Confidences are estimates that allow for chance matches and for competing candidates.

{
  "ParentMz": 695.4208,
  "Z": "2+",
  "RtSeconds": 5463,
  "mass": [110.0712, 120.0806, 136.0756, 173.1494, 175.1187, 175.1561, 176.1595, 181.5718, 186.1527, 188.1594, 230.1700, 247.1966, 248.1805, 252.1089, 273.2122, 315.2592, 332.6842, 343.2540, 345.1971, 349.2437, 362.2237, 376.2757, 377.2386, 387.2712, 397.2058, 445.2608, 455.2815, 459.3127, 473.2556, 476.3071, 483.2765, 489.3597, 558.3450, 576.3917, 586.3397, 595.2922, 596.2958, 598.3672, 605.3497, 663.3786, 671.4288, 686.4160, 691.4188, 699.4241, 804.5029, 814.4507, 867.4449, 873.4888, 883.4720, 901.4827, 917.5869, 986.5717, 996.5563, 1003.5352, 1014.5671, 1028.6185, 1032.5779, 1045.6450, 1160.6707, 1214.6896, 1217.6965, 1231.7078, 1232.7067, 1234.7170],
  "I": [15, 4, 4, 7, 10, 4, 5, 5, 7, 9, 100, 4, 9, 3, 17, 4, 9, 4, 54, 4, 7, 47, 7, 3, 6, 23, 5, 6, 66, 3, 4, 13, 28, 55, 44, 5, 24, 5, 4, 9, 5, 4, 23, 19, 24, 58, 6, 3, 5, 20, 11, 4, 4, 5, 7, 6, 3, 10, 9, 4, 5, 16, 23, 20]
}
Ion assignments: 376.2757 y1 +K(+229.16), 489.3597 y2 +L, 576.3917 y3 +S, 691.4188 y4 +D, 804.5029 y5 +I, 917.5869 y6 +I, 1045.6450 y7 +Q, 345.1971 b1 +(+229.16)-D, 473.2556 b2 +Q, 586.3397 b3 +I, 699.4241 b4 +I, 814.4507 b5 +D, 901.4827 b6 +S, 1014.5671 b7 +L, 1028.6185 y7-NH3, 883.4720 b6-H2O, 996.5563 b7-H2O, 445.2608 a2, 558.3450 a3, 671.4288 a4, 873.4888 a6, 986.5717 a7, 686.4160 precursor-H2O++, 230.1700 whole tag
Ranked matches: {"(+229.16)-DQIIDSLK(+229.16)": "near certain"}
PTMs: a TMT 6/10/11-plex tag on the N-terminus and a TMT 6/10/11-plex tag on K8 | Calculated mass: 1388.8281 Da | Precursor error: -0.7 ppm | Explained intensity: 68% | Bonds covered: 7 of 7 | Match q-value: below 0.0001 | Source protein: SCY1-like protein 2 (Scyl2, Q8CFE4) | Species: Mus musculus | Measured neutral mass: 1388.827 Da | Order not fixed by the main ion series: none

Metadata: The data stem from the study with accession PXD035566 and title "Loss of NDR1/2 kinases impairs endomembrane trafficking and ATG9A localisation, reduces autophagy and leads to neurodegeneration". The sample under study is from Mus musculus. Experimental condition: strain: C57BL/6J background; material: hippocampus; time: postnatal day 20; extract: total proteome (phospho-enrichment flow-through), high-pH reversed-phase fraction; tmt mix: 5 control and 5 Ndr1/2 double knockout hippocampi; fraction: high-pH fraction 4. Protease: trypsin. How were the spectra acquired? On Orbitrap Eclipse, using HCD.